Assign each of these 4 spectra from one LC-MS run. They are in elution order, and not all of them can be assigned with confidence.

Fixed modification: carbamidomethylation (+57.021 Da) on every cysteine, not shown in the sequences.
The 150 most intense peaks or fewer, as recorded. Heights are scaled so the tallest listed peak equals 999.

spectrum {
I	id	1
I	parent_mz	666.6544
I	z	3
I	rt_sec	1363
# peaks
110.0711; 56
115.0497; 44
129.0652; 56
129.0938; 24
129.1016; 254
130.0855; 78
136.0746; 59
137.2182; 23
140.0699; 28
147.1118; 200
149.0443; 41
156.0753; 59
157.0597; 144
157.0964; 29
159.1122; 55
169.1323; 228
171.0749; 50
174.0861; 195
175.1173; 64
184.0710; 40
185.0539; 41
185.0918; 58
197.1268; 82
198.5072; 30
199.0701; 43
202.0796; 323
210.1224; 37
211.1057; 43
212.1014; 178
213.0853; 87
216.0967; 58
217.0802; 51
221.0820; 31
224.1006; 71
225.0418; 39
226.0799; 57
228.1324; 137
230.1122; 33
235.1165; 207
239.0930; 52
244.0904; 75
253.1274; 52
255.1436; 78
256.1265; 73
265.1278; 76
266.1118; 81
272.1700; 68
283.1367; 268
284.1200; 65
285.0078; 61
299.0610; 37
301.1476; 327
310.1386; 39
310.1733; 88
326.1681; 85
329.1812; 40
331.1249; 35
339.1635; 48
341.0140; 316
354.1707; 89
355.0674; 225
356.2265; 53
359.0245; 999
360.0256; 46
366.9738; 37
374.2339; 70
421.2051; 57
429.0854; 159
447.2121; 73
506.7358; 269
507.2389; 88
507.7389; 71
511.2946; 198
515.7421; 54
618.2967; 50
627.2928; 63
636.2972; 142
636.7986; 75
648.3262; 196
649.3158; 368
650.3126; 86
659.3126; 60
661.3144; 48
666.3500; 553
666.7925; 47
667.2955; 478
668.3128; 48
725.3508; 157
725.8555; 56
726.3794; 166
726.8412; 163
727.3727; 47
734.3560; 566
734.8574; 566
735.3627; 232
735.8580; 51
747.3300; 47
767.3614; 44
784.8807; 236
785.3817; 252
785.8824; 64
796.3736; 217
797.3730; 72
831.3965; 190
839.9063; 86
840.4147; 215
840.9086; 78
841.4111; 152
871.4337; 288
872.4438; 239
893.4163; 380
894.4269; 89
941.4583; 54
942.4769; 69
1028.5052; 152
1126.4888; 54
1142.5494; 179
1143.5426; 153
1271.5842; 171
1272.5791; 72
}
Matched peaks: 110.0711 imm. H, 129.1016 y1-H2O+, 130.0855 y1-NH3+, 147.1118 y1+, 174.0861 a2+, 184.0710 b2-H2O+, 185.0539 b2-NH3+, 202.0796 b2+, 283.1367 b3-H2O+, 284.1200 b3-NH3+, 301.1476 b3+, 326.1681 internal-PVE, 329.1812 internal-VQT, 331.1249 internal-ENS, 356.2265 y3-H2O+, 374.2339 y3+, 511.2946 y4+, 627.2928 y11-H2O++, 636.2972 y11++, 636.7986 y11++ iso1, 725.3508 y13-H2O++, 725.8555 y13-H2O++ iso1, 726.3794 b7+, 734.3560 y13++, 734.8574 y13++ iso1, 735.3627 y13++ iso2, 735.8580 y13++ iso3, 784.8807 y14++, 785.3817 y14++ iso1, 785.8824 y14++ iso2, 839.9063 y15-H2O++, 840.4147 y15-H2O++ iso1, 1028.5052 y9+, 1142.5494 y10+, 1271.5842 b12+, 1272.5791 b12+ iso1
Proposed peptide: NSVQTPVENSTNSQHQVK picked at isotope +1
Conf.: 0.75
Other candidates: NSVQ(+0.98)TPVENSTNSQHQVK (confidence 0.15)
The extra dalton could be deamidation or an isotope peak.

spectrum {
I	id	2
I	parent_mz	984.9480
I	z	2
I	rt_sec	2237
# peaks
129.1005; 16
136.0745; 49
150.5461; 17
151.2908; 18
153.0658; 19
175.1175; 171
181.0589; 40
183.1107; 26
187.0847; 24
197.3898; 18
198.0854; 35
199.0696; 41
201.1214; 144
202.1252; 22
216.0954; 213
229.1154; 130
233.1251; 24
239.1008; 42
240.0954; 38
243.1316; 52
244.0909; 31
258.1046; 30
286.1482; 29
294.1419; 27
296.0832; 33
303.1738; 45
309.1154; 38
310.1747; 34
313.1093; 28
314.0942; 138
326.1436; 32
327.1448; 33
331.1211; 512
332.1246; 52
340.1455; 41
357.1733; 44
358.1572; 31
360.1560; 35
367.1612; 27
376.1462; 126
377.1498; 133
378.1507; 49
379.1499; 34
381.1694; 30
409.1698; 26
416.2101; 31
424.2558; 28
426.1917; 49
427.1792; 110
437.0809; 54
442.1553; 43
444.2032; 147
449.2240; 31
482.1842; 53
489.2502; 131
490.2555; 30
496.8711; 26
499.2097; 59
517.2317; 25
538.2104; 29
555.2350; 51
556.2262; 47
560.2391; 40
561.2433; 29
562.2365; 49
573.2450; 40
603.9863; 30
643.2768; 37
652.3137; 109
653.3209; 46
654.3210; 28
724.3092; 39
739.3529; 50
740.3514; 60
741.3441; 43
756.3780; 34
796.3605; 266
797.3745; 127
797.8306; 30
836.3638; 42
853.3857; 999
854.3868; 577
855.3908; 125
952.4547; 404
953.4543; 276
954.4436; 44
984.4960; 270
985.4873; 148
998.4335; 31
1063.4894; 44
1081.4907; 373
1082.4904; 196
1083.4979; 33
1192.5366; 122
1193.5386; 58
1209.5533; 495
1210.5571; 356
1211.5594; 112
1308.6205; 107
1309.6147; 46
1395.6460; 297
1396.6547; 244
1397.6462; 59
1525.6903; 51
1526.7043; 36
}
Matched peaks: 136.0745 imm. Y, 175.1175 y1+, 198.0854 b2-H2O+, 199.0696 b2-NH3+, 201.1214 internal-DL-CO, 202.1252 internal-DL-CO iso1, 216.0954 b2+, 229.1154 internal-DL, 240.0954 internal-QE-H2O, 243.1316 internal-LE, 244.0909 internal-QD, 258.1046 internal-QE, 286.1482 y2-NH3+, 303.1738 y2+, 313.1093 b3-H2O+, 314.0942 b3-NH3+, 331.1211 b3+, 332.1246 b3+ iso1, 340.1455 internal-DLE-H2O, 357.1733 internal-QDL, 358.1572 internal-DLE, 416.2101 a4+, 426.1917 b4-H2O+, 427.1792 b4-NH3+, 444.2032 b4+, 489.2502 y3+, 490.2555 y3+ iso1, 555.2350 b5-H2O+, 573.2450 b5+, 652.3137 y4+, 653.3209 y4+ iso1, 654.3210 y4+ iso2, 739.3529 y5+, 740.3514 y5+ iso1, 796.3605 y6+, 836.3638 y7-NH3+, 853.3857 y7+, 854.3868 y7+ iso1, 855.3908 y7+ iso2, 952.4547 y8+, 953.4543 y8+ iso1, 998.4335 b9-H2O+, 1063.4894 y9-H2O+, 1081.4907 y9+, 1082.4904 y9+ iso1, 1083.4979 y9+ iso2, 1192.5366 y10-NH3+, 1193.5386 y10-NH3+ iso1, 1209.5533 y10+, 1210.5571 y10+ iso1, 1211.5594 y10+ iso2, 1308.6205 y11+, 1309.6147 y11+ iso1, 1395.6460 y12+, 1396.6547 y12+ iso1, 1397.6462 y12+ iso2
Proposed peptide: SQDLESVQEVGGSYWQR picked at isotope +1
Conf.: 0.90
Chemical formula: C84H126N24O31
Monoisotopic mass: 1966.9021 Da

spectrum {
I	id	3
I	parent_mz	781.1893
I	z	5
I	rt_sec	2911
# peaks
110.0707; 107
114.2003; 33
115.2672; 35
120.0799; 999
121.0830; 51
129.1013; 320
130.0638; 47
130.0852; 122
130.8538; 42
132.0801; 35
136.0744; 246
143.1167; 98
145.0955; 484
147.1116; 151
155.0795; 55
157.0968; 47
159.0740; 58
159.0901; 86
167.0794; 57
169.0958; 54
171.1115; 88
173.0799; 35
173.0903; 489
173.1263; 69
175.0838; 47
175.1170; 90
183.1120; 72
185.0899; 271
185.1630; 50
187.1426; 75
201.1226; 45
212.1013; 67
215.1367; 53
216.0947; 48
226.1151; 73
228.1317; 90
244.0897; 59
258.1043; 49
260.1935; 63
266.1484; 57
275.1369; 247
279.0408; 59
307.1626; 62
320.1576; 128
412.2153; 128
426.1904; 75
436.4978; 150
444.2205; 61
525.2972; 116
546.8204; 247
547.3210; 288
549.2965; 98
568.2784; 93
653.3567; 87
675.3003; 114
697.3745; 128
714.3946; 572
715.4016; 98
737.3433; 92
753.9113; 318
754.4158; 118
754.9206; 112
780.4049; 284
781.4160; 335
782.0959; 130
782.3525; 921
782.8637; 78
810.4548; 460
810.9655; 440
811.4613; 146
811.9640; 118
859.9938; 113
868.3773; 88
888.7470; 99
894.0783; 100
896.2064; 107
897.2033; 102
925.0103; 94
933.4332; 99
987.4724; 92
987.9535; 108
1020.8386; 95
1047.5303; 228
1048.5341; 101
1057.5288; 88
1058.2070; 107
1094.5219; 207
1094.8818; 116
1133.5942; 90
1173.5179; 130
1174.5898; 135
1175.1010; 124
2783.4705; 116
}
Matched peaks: 110.0707 imm. H, 120.0799 imm. F, 121.0830 imm. F iso1, 129.1013 y1-H2O+, 130.0852 y1-NH3+, 145.0955 a2+, 147.1116 y1+, 155.0795 b2-H2O+, 157.0968 internal-PS-CO, 159.0901 imm. W, 167.0794 internal-PS-H2O, 173.0903 b2+, 185.0899 internal-PS, 187.1426 y3++, 216.0947 internal-NT, 228.1317 internal-VQ, 244.0897 internal-DQ, 258.1043 internal-QE, 260.1935 y2+, 320.1576 b3+, 412.2153 internal-PSVQ, 525.2972 internal-PSVQI, 546.8204 y9++, 547.3210 y9++ iso1, 697.3745 y11++, 714.3946 y6+, 715.4016 y6+ iso1, 753.9113 y12++, 754.4158 y12++ iso1, 754.9206 y12++ iso2, 810.4548 y13++, 859.9938 y14++, 1057.5288 y27+++, 1174.5898 y20++, 1175.1010 y20++ iso1
Proposed peptide: TAFPSVQINTEEHVDAADQEVILWDHKIPEDILK picked at isotope +1
Conf.: 0.50
Other candidates: TAFPSVQIN(+0.98)TEEHVDAADQEVILWDHKIPEDILK (confidence 0.20); TAFPSVQ(+0.98)INTEEHVDAADQEVILWDHKIPEDILK (confidence 0.15)

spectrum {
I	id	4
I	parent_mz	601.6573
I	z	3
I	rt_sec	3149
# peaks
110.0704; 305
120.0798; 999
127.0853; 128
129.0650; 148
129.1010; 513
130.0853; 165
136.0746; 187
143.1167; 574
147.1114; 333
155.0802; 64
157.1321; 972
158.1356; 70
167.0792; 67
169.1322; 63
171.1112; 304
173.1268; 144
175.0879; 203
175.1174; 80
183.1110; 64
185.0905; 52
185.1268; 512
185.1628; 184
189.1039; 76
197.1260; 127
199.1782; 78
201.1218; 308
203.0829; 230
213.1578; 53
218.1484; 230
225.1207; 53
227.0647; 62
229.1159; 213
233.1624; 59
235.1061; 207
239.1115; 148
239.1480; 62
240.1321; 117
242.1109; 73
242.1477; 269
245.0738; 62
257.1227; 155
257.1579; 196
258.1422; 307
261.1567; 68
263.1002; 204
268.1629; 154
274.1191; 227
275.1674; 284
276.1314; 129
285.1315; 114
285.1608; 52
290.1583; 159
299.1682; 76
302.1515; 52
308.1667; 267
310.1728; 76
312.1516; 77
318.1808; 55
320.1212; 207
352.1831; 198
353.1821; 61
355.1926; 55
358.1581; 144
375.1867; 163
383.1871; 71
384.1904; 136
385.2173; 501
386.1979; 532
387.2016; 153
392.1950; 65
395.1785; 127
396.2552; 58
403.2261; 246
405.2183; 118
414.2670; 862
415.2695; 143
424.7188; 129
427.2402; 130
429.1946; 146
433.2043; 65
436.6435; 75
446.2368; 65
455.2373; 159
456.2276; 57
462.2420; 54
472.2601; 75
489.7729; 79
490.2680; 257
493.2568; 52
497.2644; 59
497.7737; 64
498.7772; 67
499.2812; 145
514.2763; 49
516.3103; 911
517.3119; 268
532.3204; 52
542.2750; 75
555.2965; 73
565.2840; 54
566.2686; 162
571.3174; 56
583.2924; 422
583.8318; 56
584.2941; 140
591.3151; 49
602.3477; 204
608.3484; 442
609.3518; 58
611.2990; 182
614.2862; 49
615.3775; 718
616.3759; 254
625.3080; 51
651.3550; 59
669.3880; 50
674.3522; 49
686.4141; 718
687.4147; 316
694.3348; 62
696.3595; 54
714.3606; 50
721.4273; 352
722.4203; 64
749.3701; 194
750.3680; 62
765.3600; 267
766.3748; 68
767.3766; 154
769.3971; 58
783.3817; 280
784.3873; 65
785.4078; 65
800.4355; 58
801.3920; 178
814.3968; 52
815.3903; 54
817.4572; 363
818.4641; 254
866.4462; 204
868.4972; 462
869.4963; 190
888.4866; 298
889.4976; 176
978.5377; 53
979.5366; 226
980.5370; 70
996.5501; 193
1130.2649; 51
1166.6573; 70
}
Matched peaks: 129.1010 y1-H2O+, 130.0853 y1-NH3+, 147.1114 y1+, 157.1321 a2+, 158.1356 a2+ iso1, 185.1268 b2+, 257.1579 y2-H2O+, 258.1422 y2-NH3+, 274.1191 internal-AMA, 275.1674 y2+, 302.1515 internal-MAV, 358.1581 internal-LED, 385.2173 y3-H2O+, 386.1979 y3-NH3+, 387.2016 internal-IAMA, 403.2261 y3+, 429.1946 b4+, 499.2812 y4-NH3+, 516.3103 y4+, 517.3119 y4+ iso1, 542.2750 b5+, 571.3174 y11-H2O++, 615.3775 y5+, 616.3759 y5+ iso1, 625.3080 b6-H2O+, 669.3880 y6-NH3+, 686.4141 y6+, 687.4147 y6+ iso1, 714.3606 b7+, 783.3817 b8-H2O+, 784.3873 b8-H2O+ iso1, 801.3920 b8+, 817.4572 y7+, 818.4641 y7+ iso1, 888.4866 y8+, 889.4976 y8+ iso1
Proposed peptide: ALEDITASIAMAVIQQK picked at isotope +1
Conf.: 0.90
Chemical formula: C78H136N20O26S
Monoisotopic mass: 1800.9655 Da

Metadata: The sample material stems from Homo sapiens. Proteins were subjected to digestion with trypsin. Spectra were acquired by HCD fragmentation.